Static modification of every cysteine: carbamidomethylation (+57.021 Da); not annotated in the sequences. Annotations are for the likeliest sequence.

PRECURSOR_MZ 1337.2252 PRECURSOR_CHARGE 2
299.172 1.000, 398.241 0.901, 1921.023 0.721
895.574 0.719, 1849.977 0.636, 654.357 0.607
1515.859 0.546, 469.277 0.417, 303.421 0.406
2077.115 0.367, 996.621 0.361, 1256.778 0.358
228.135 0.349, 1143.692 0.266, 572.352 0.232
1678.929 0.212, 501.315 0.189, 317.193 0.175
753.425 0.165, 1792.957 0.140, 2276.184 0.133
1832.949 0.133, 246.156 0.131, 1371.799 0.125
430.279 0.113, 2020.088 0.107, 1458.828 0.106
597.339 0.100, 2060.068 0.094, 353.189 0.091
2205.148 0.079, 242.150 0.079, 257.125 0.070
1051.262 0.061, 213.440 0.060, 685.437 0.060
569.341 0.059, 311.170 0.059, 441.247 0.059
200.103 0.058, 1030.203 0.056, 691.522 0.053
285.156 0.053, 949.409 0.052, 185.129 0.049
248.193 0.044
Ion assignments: {"b(3)": 299.172, "b(4)": 398.241, "y(19)": 1921.023, "y(9)": 895.574, "y(18)": 1849.977, "b(7)": 654.357, "y(15)": 1515.859, "b(5)": 469.277, "y(21)": 2077.115, "y(10)": 996.621, "y(12)": 1256.778, "b(2)": 228.135, "y(11)": 1143.692, "y(6)": 572.352, "y(16)": 1678.929, "y(5)": 501.315, "y(3)": 317.193, "b(8)": 753.425, "y(17)": 1792.957, "y(23)": 2276.184, "y(18)-NH3": 1832.949, "y(2)": 246.156, "y(13)": 1371.799, "y(4)": 430.279, "y(20)": 2020.088, "y(14)": 1458.828, "b(6)": 597.339, "y(21)-NH3": 2060.068, "y(22)": 2205.148, "int(AAV)": 242.150, "int(AQG)": 257.125, "y(7)": 685.437, "a(6)": 569.341, "int(AQ)": 200.103, "int(QGV)": 285.156, "int(LA)": 185.129}
Candidate: (carb)-LAAVAQGVAGNYGSDLFTPLLAAIAAR - probable, 90%
Molecular formula: C120H193N33O36
Error: +2.7 ppm
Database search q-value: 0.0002
Observed mass: 2672.436 Da

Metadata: Species sampled: Candidatus Nitrospira inopinata. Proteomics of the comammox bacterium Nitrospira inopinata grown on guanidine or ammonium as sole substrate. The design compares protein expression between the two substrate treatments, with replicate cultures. Enzyme used for proteolysis: trypsin. The mass spectrometer used was Q Exactive HF, with HCD as the fragmentation method.